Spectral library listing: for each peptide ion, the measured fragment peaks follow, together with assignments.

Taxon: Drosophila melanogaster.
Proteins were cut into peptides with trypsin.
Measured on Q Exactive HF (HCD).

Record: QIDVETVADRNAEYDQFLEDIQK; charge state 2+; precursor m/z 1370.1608
peak_mz 214.154; intensity 7; ion a_2
peak_mz 217.302; intensity 5
peak_mz 240.135; intensity 4
peak_mz 242.150; intensity 8; ion b_2
peak_mz 257.161; intensity 9; ion y_2-H2O
peak_mz 258.144; intensity 13; ion y_2-NH3
peak_mz 275.172; intensity 15; ion y_2
peak_mz 303.464; intensity 4
peak_mz 340.151; intensity 4; ion b_3-NH3
peak_mz 357.177; intensity 7; ion b_3
peak_mz 358.161; intensity 4; ion LED internal
peak_mz 388.255; intensity 20; ion y_3
peak_mz 439.219; intensity 5; ion b_4-NH3
peak_mz 456.247; intensity 4; ion b_4
peak_mz 503.282; intensity 21; ion y_4
peak_mz 505.231; intensity 4; ion FLED internal
peak_mz 567.278; intensity 3; ion b_5-H2O
peak_mz 585.291; intensity 3; ion b_5
peak_mz 614.313; intensity 3; ion y_5-H2O
peak_mz 632.325; intensity 14; ion y_5
peak_mz 633.305; intensity 4
peak_mz 651.303; intensity 3
peak_mz 668.328; intensity 3; ion b_6-H2O
peak_mz 669.312; intensity 3; ion b_6-NH3
peak_mz 686.336; intensity 3; ion b_6
peak_mz 745.409; intensity 11; ion y_6
peak_mz 746.400; intensity 3
peak_mz 750.363; intensity 4
peak_mz 767.392; intensity 4; ion b_7-H2O
peak_mz 785.402; intensity 3; ion b_7
peak_mz 884.930; intensity 5; ion y_14 2+
peak_mz 892.475; intensity 8; ion y_7
peak_mz 971.469; intensity 4; ion b_9
peak_mz 988.947; intensity 3; ion b_17-H2O 2+
peak_mz 989.454; intensity 6; ion b_17-NH3 2+
peak_mz 1003.512; intensity 9; ion y_8-NH3
peak_mz 1020.538; intensity 16; ion y_8
peak_mz 1045.505; intensity 3; ion b_18-H2O 2+
peak_mz 1078.023; intensity 4; ion y_18 2+
peak_mz 1127.572; intensity 4; ion b_10
peak_mz 1135.546; intensity 8; ion y_9
peak_mz 1167.546; intensity 6; ion b_20-H2O 2+
peak_mz 1168.032; intensity 6; ion b_20-NH3 2+
peak_mz 1176.538; intensity 5; ion b_20 2+
peak_mz 1192.083; intensity 18; ion y_20 2+
peak_mz 1192.569; intensity 15
peak_mz 1241.605; intensity 5; ion b_11
peak_mz 1249.586; intensity 5; ion y_21 2+
peak_mz 1295.615; intensity 4; ion b_12-NH3
peak_mz 1298.619; intensity 7; ion y_10
peak_mz 1312.662; intensity 5; ion b_12
peak_mz 1313.637; intensity 3
peak_mz 1352.643; intensity 10
peak_mz 1353.669; intensity 5
peak_mz 1361.154; intensity 34; ion precursor-H2O 2+
peak_mz 1361.646; intensity 100; ion precursor-NH3 2+
peak_mz 1363.607; intensity 3
peak_mz 1381.610; intensity 4
peak_mz 1423.683; intensity 3; ion b_13-H2O
peak_mz 1424.665; intensity 8; ion b_13-NH3
peak_mz 1427.665; intensity 3; ion y_11
peak_mz 1441.690; intensity 15; ion b_13
peak_mz 1496.634; intensity 3
peak_mz 1498.709; intensity 3; ion y_12
peak_mz 1567.666; intensity 4
peak_mz 1587.726; intensity 5; ion b_14-NH3
peak_mz 1604.756; intensity 10; ion b_14
peak_mz 1612.752; intensity 3; ion y_13
peak_mz 1701.759; intensity 5; ion b_15-H2O
peak_mz 1702.746; intensity 11; ion b_15-NH3
peak_mz 1703.727; intensity 6
peak_mz 1719.790; intensity 30; ion b_15
peak_mz 1751.836; intensity 3; ion y_14-NH3
peak_mz 1767.768; intensity 4
peak_mz 1768.851; intensity 14; ion y_14
peak_mz 1830.792; intensity 6; ion b_16-NH3
peak_mz 1847.855; intensity 10; ion b_16
peak_mz 1848.828; intensity 5
peak_mz 1883.870; intensity 3; ion y_15
peak_mz 1896.780; intensity 3
peak_mz 1897.869; intensity 3
peak_mz 1937.878; intensity 3; ion y_16-NH3
peak_mz 1954.925; intensity 6; ion y_16
peak_mz 1977.886; intensity 5; ion b_17-NH3
peak_mz 1994.927; intensity 7; ion b_17
peak_mz 1996.891; intensity 4
peak_mz 2080.022; intensity 3
peak_mz 2090.940; intensity 5; ion b_18-NH3
peak_mz 2107.979; intensity 9; ion b_18
peak_mz 2155.011; intensity 4; ion y_18
peak_mz 2156.052; intensity 3
peak_mz 2220.052; intensity 7
peak_mz 2221.009; intensity 4
peak_mz 2237.071; intensity 10; ion b_19
peak_mz 2237.956; intensity 8
peak_mz 2334.085; intensity 3; ion b_20-H2O
peak_mz 2335.023; intensity 13; ion b_20-NH3
peak_mz 2352.051; intensity 19; ion b_20
peak_mz 2448.080; intensity 4; ion b_21-NH3
peak_mz 2465.110; intensity 8; ion b_21
P(correct): 99%

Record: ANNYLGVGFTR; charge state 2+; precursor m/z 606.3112
peak_mz 84.045; intensity 5
peak_mz 84.081; intensity 5
peak_mz 86.097; intensity 24; ion L/I immonium
peak_mz 87.056; intensity 6; ion N immonium
peak_mz 101.071; intensity 3
peak_mz 102.056; intensity 3
peak_mz 108.742; intensity 3
peak_mz 110.072; intensity 6
peak_mz 112.050; intensity 2
peak_mz 120.081; intensity 8; ion F immonium
peak_mz 129.103; intensity 6
peak_mz 130.087; intensity 3
peak_mz 136.076; intensity 11; ion Y immonium
peak_mz 141.066; intensity 5
peak_mz 147.113; intensity 8
peak_mz 158.093; intensity 4; ion a_2
peak_mz 164.725; intensity 3
peak_mz 169.061; intensity 6; ion b_2-NH3
peak_mz 169.134; intensity 3
peak_mz 173.130; intensity 3
peak_mz 175.087; intensity 2
peak_mz 175.119; intensity 11; ion y_1
peak_mz 185.165; intensity 6
peak_mz 186.088; intensity 26; ion b_2
peak_mz 187.350; intensity 3
peak_mz 191.797; intensity 3
peak_mz 196.145; intensity 4
peak_mz 197.129; intensity 4
peak_mz 211.144; intensity 2
peak_mz 214.155; intensity 5
peak_mz 215.140; intensity 5
peak_mz 217.328; intensity 5
peak_mz 217.351; intensity 4
peak_mz 218.352; intensity 2
peak_mz 224.140; intensity 3
peak_mz 229.093; intensity 3; ion NN internal
peak_mz 233.166; intensity 5
peak_mz 242.150; intensity 4
peak_mz 243.135; intensity 2
peak_mz 250.120; intensity 9; ion NY-CO internal
peak_mz 254.151; intensity 3
peak_mz 259.139; intensity 2; ion y_2-NH3
peak_mz 272.135; intensity 3; ion a_3
peak_mz 276.167; intensity 3; ion y_2
peak_mz 278.114; intensity 5; ion NY internal
peak_mz 283.104; intensity 6; ion b_3-NH3
peak_mz 288.202; intensity 4
peak_mz 300.130; intensity 21; ion b_3
peak_mz 303.468; intensity 9
peak_mz 326.172; intensity 5
peak_mz 375.132; intensity 4
peak_mz 379.233; intensity 3
peak_mz 386.242; intensity 3
peak_mz 392.156; intensity 4; ion NNY internal
peak_mz 396.702; intensity 3
peak_mz 401.145; intensity 15
peak_mz 418.175; intensity 7
peak_mz 423.237; intensity 3; ion y_3
peak_mz 428.261; intensity 6
peak_mz 435.200; intensity 10; ion a_4
peak_mz 463.194; intensity 8; ion b_4
peak_mz 480.257; intensity 30; ion y_4
peak_mz 492.237; intensity 3
peak_mz 492.747; intensity 3
peak_mz 498.337; intensity 5
peak_mz 514.230; intensity 5
peak_mz 531.256; intensity 4
peak_mz 541.346; intensity 8
peak_mz 548.272; intensity 3
peak_mz 556.285; intensity 4
peak_mz 556.786; intensity 9
peak_mz 579.320; intensity 11; ion y_5
peak_mz 597.342; intensity 5
peak_mz 599.359; intensity 3
peak_mz 619.325; intensity 4; ion y_6-NH3
peak_mz 636.228; intensity 3
peak_mz 636.348; intensity 100; ion y_6
peak_mz 646.355; intensity 3
peak_mz 656.376; intensity 4
peak_mz 749.433; intensity 76; ion y_7
peak_mz 749.552; intensity 2
peak_mz 770.421; intensity 13
peak_mz 869.495; intensity 4
peak_mz 912.497; intensity 21; ion y_8
peak_mz 922.479; intensity 4
peak_mz 970.537; intensity 14
peak_mz 999.484; intensity 5
peak_mz 1009.522; intensity 4; ion y_9-NH3
peak_mz 1026.548; intensity 21; ion y_9
peak_mz 1151.557; intensity 8
P(correct): 99%

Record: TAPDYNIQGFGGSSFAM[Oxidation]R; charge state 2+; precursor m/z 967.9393
peak_mz 169.327; intensity 9
peak_mz 175.119; intensity 12; ion y_1
peak_mz 193.326; intensity 11
peak_mz 213.087; intensity 32; ion PD internal
peak_mz 217.166; intensity 18
peak_mz 217.188; intensity 28
peak_mz 245.367; intensity 9
peak_mz 278.117; intensity 10
peak_mz 289.990; intensity 10
peak_mz 290.407; intensity 9
peak_mz 303.491; intensity 51
peak_mz 340.218; intensity 9
peak_mz 376.152; intensity 33; ion PDY internal
peak_mz 393.188; intensity 12; ion y_3
peak_mz 462.195; intensity 15
peak_mz 490.195; intensity 43; ion PDYN internal
peak_mz 540.261; intensity 12; ion y_4
peak_mz 575.283; intensity 21
peak_mz 603.279; intensity 33; ion PDYNI internal
peak_mz 645.253; intensity 12; ion b_6-NH3
peak_mz 714.317; intensity 17; ion y_6
peak_mz 764.371; intensity 31; ion y_8-CH4SO
peak_mz 771.350; intensity 22; ion y_7
peak_mz 828.371; intensity 55; ion y_8
peak_mz 881.891; intensity 21; ion y_16 2+
peak_mz 911.445; intensity 17; ion y_9-CH4SO
peak_mz 951.470; intensity 12
peak_mz 975.439; intensity 30; ion y_9
peak_mz 1032.458; intensity 100; ion y_10
peak_mz 1079.493; intensity 15
peak_mz 1096.518; intensity 64; ion y_11-CH4SO
peak_mz 1143.484; intensity 21; ion y_11-NH3
peak_mz 1160.525; intensity 98; ion y_11
peak_mz 1209.597; intensity 28; ion y_12-CH4SO
peak_mz 1273.612; intensity 23; ion y_12
peak_mz 1274.571; intensity 14
peak_mz 1307.612; intensity 15
peak_mz 1323.628; intensity 25
peak_mz 1324.657; intensity 16
peak_mz 1387.636; intensity 20; ion y_13
peak_mz 1487.685; intensity 13
P(correct): 99%

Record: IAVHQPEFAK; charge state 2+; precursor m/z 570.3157
peak_mz 84.045; intensity 12; ion E-H2O immonium
peak_mz 84.082; intensity 25; ion K-NH3 immonium
peak_mz 85.018; intensity 6
peak_mz 86.097; intensity 73; ion L/I immonium
peak_mz 86.771; intensity 8
peak_mz 102.055; intensity 9; ion E immonium
peak_mz 110.072; intensity 56; ion H immonium
peak_mz 120.081; intensity 21; ion F immonium
peak_mz 129.103; intensity 37; ion y_1-H2O
peak_mz 130.087; intensity 27; ion y_1-NH3
peak_mz 136.076; intensity 57
peak_mz 142.022; intensity 6
peak_mz 143.119; intensity 17
peak_mz 147.113; intensity 40; ion y_1
peak_mz 157.134; intensity 19; ion a_2
peak_mz 175.119; intensity 16
peak_mz 185.129; intensity 57; ion b_2
peak_mz 193.317; intensity 9
peak_mz 199.108; intensity 8; ion PE-CO internal
peak_mz 200.141; intensity 8; ion y_2-H2O
peak_mz 204.134; intensity 6
peak_mz 209.140; intensity 8; ion VH-CO internal
peak_mz 217.963; intensity 14
peak_mz 217.985; intensity 9
peak_mz 218.151; intensity 18; ion y_2
peak_mz 227.103; intensity 10; ion PE internal
peak_mz 230.082; intensity 41
peak_mz 237.135; intensity 16; ion VH internal
peak_mz 242.151; intensity 7
peak_mz 244.166; intensity 11
peak_mz 247.109; intensity 8
peak_mz 256.128; intensity 7
peak_mz 266.125; intensity 22; ion HQ internal
peak_mz 301.150; intensity 7
peak_mz 303.493; intensity 30
peak_mz 308.173; intensity 9; ion AVH internal
peak_mz 356.147; intensity 11
peak_mz 365.220; intensity 13; ion y_3
peak_mz 374.440; intensity 8
peak_mz 389.465; intensity 8
peak_mz 393.259; intensity 9; ion a_4
peak_mz 395.606; intensity 7
peak_mz 421.255; intensity 18; ion b_4
peak_mz 428.722; intensity 44; ion y_7 2+
peak_mz 436.234; intensity 10; ion AVHQ internal
peak_mz 478.256; intensity 23; ion y_8 2+
peak_mz 513.772; intensity 22; ion y_9 2+
peak_mz 537.758; intensity 10
peak_mz 549.318; intensity 32; ion b_5
peak_mz 555.737; intensity 8
peak_mz 591.315; intensity 100; ion y_5
peak_mz 632.337; intensity 15
peak_mz 643.369; intensity 9
peak_mz 692.372; intensity 10
peak_mz 693.367; intensity 11
peak_mz 701.367; intensity 20; ion y_6-H2O
peak_mz 702.346; intensity 47; ion y_6-NH3
peak_mz 719.378; intensity 18; ion y_6
peak_mz 763.413; intensity 17
peak_mz 764.420; intensity 26
peak_mz 775.414; intensity 15; ion b_7
peak_mz 811.414; intensity 24
peak_mz 827.413; intensity 14
peak_mz 828.415; intensity 16
peak_mz 856.433; intensity 41; ion y_7
peak_mz 880.445; intensity 9
peak_mz 922.475; intensity 12; ion b_8
P(correct): 99%

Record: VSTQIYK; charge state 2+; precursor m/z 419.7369
peak_mz 59.113; intensity 2
peak_mz 63.809; intensity 3
peak_mz 69.856; intensity 2
peak_mz 70.066; intensity 7
peak_mz 71.086; intensity 16
peak_mz 72.082; intensity 100; ion V immonium
peak_mz 74.061; intensity 5; ion T immonium
peak_mz 84.045; intensity 6; ion Q-NH3 immonium
peak_mz 84.081; intensity 7; ion K-NH3 immonium
peak_mz 85.102; intensity 8
peak_mz 85.914; intensity 4
peak_mz 86.097; intensity 13; ion L/I immonium
peak_mz 88.040; intensity 3
peak_mz 96.319; intensity 2
peak_mz 97.862; intensity 4
peak_mz 101.072; intensity 6; ion Q immonium
peak_mz 108.733; intensity 3
peak_mz 110.072; intensity 7
peak_mz 113.807; intensity 2
peak_mz 120.081; intensity 7
peak_mz 123.714; intensity 3
peak_mz 129.065; intensity 3
peak_mz 129.102; intensity 7; ion y_1-H2O
peak_mz 129.821; intensity 2
peak_mz 130.087; intensity 4; ion y_1-NH3
peak_mz 136.076; intensity 4; ion Y immonium
peak_mz 147.113; intensity 10; ion y_1
peak_mz 149.024; intensity 19
peak_mz 159.113; intensity 15; ion a_2
peak_mz 164.704; intensity 3
peak_mz 167.034; intensity 2
peak_mz 175.119; intensity 6
peak_mz 187.108; intensity 7; ion b_2
peak_mz 203.598; intensity 2
peak_mz 230.113; intensity 7; ion TQ internal
peak_mz 244.167; intensity 4
peak_mz 251.149; intensity 3
peak_mz 280.102; intensity 5
peak_mz 303.485; intensity 16
peak_mz 310.176; intensity 14; ion y_2
peak_mz 317.145; intensity 4; ion STQ internal
peak_mz 320.134; intensity 10
peak_mz 343.200; intensity 4; ion TQI internal
peak_mz 423.261; intensity 8; ion y_3
peak_mz 430.230; intensity 5; ion STQI internal
peak_mz 496.270; intensity 2
peak_mz 508.251; intensity 3
peak_mz 652.368; intensity 9; ion y_5
peak_mz 739.399; intensity 15; ion y_6
peak_mz 773.245; intensity 3
peak_mz 832.236; intensity 3
P(correct): 98%